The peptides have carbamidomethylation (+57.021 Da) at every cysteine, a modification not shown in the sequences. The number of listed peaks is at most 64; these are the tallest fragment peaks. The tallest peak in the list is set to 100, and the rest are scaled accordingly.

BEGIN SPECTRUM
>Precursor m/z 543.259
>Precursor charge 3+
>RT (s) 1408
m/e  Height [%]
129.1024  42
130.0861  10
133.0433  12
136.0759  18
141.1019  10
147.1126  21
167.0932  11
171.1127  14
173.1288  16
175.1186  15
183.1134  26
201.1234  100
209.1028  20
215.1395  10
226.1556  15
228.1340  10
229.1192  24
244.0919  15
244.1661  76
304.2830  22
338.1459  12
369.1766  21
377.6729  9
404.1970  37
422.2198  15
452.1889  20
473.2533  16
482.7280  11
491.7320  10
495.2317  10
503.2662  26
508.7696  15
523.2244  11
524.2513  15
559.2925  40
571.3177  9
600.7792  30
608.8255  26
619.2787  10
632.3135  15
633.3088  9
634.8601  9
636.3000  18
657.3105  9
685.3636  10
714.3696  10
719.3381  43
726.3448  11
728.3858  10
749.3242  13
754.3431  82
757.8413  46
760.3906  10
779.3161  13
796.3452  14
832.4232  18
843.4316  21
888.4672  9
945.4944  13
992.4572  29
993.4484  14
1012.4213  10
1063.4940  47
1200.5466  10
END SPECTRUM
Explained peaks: 147.1126 [y1], 244.1661 [y2], 404.1970 [y3], 503.2662 [y4], 632.3135 [y5], 719.3381 [y6], 832.4232 [y7], 992.4572 [y8], 1063.4940 [y9], 1200.5466 [y10], 600.7792 [y10^2+], 757.8413 [y13^2+], 228.1340 [b2], 796.3452 [b7], 129.1024 [y1-H2O], 130.0861 [y1-NH3], 226.1556 [y2-H2O], 749.3242 [y13-NH3^2+], 619.2787 [b6-NH3], 779.3161 [b7-NH3], 338.1459 [EAH internal], 452.1889 [NEAH internal], 133.0433 [imm C(cam)]
Peptide matches:
- INEAHACLSEVCPK - 0.99
Modifications: only the fixed ones
Elemental formula: C67H110N20O23S2
Calculated monoisotopic mass: 1626.7494 Da
Backbone bonds with an ion: 12 of 13
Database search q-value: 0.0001
Source protein: Eukaryotic translation initiation factor 3 subunit C (TGGT1_294620, A0A125YXE7)
Organism: Toxoplasma gondii

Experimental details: organism=Toxoplasma gondii GT1. The digesting enzyme was trypsin. Acquired on Q Exactive.